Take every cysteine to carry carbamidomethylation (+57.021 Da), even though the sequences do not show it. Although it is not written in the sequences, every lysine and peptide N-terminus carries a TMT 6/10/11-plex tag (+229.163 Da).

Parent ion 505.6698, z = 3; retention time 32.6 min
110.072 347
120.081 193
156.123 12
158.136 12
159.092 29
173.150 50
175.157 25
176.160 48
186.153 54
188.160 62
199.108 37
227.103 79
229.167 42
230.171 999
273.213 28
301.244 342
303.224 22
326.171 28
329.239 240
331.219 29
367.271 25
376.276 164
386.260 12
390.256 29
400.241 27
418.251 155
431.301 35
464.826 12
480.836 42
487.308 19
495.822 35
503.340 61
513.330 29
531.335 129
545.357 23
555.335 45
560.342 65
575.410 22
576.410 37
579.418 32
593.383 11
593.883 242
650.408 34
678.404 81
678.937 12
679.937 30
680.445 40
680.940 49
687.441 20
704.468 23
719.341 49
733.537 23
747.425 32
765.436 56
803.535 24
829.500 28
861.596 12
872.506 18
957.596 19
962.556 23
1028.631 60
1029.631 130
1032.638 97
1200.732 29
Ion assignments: tag ion at 230.171, a1 at 301.244, internal-PEV at 326.171, b1 at 329.239, y2++ at 367.271, y1 at 376.276, y3++ at 431.301, y4++ at 480.836, y5++ at 545.357, b3 at 555.335, y6++ at 593.883, y2 at 733.537, b5-NH3 at 765.436, y3 at 861.596
Top hit: VPEVQKK [99%]
Elemental formula: C61[13C]12H126N13[15N]3O17 | Calculated mass: 1513.9800 Da | Mass error: +5.0 ppm | Share of listed intensity explained: 47% | From protein: Titin (Ttn, A2ASS6) | Observed mass: 1513.988 Da | Residues the ladder does not order: none

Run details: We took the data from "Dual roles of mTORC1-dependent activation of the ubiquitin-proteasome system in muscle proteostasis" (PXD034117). The sample material stems from Mus musculus. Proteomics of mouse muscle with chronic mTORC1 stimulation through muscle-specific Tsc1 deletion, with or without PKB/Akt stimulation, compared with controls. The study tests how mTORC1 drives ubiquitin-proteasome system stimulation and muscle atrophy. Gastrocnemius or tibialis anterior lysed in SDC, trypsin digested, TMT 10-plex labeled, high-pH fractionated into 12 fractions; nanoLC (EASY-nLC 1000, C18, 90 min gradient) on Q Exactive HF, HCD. Recorded for this sample: material: skeletal muscle. Digestion was done with trypsin. Spectra were acquired on Q Exactive HF.